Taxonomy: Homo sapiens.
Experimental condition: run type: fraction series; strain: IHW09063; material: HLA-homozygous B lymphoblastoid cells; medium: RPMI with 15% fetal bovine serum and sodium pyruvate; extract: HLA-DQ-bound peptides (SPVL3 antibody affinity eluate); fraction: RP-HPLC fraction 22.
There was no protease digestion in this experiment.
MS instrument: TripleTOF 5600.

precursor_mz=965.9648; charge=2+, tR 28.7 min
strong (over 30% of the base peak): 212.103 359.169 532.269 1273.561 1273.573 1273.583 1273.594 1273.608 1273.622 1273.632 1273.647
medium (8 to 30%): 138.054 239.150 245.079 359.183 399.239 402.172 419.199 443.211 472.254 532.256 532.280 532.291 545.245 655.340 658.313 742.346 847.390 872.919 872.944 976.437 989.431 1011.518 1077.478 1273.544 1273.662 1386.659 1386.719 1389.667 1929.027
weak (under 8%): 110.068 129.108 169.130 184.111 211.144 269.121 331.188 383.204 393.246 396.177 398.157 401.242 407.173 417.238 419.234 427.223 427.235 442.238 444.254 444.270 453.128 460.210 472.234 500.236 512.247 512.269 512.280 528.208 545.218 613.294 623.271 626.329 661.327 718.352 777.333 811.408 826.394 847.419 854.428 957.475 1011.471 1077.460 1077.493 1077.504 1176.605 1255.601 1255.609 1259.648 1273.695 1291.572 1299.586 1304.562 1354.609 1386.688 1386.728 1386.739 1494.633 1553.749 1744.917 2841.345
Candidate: GEPNFLPVTEEADIRED - almost certain
Modified residues: none; Monoisotopic mass: 1929.8956 Da; Error: +10.1 ppm; Bonds covered: 10 of 16; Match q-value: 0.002; Neutral mass: 1929.915 Da; Residues whose order the peaks leave open: G1-E2, P3-N4, P7-V8, A12-D13, R15-D17
Assignments:
m/z 419.199: y3
m/z 532.269: y4
m/z 718.352: y6
m/z 847.390: y7
m/z 976.437: y8
m/z 1077.478: y9
m/z 1273.594: y11
m/z 1386.688: y12
m/z 1744.917: y15
m/z 872.919: y15²⁺
m/z 398.157: b4
m/z 545.245: b5
m/z 658.313: b6
m/z 854.428: b8
m/z 245.079: y2-H2O
m/z 402.172: y3-NH3
m/z 1255.601: y11-H2O
m/z 528.208: b5-NH3
m/z 826.394: b15-NH3²⁺
m/z 957.475: p-NH3²⁺
m/z 359.169: int. PNF
m/z 399.239: int. IRE
m/z 427.223: int. PVTE
m/z 472.254: int. PNFL